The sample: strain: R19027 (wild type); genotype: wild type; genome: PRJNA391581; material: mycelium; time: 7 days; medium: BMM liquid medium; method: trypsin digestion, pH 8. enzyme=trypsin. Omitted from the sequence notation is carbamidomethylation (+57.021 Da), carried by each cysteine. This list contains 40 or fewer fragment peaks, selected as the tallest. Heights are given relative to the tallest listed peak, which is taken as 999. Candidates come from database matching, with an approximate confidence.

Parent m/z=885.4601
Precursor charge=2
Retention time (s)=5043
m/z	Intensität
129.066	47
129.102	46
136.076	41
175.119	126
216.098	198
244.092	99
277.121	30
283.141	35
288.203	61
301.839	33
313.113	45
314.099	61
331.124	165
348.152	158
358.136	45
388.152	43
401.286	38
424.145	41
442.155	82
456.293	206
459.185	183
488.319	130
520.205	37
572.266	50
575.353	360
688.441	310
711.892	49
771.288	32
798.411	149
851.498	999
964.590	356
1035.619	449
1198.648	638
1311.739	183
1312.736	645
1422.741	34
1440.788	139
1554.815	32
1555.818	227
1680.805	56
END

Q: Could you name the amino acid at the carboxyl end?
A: It is arginine (R).

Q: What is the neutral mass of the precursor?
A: With 1.00728 as the proton mass, (m/z − 1.00728) × 2 = 1768.906 Da.

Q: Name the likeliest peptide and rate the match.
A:
  TNDQLM[Dioxidation]AIYLSSLIR: 90%

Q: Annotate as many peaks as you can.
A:
851.498  y7
1198.648  y10
1035.619  y9
575.353  y5
964.590  y8
688.441  y6
216.098  b2
459.185  b4
1311.739  y11
331.124  b3
488.319  y4
175.119  y1
244.092  int(DQ)
442.155  b4-NH3
288.203  y2
314.099  b3-NH3
572.266  b5
711.892  y12-NH3++
358.136  int(NDQ)
313.113  b3-H2O
136.076  Imm-Y
401.286  y3
520.205  int(DQLM[Dioxidation])
1554.815  y13
277.121  int(LM[Dioxidation])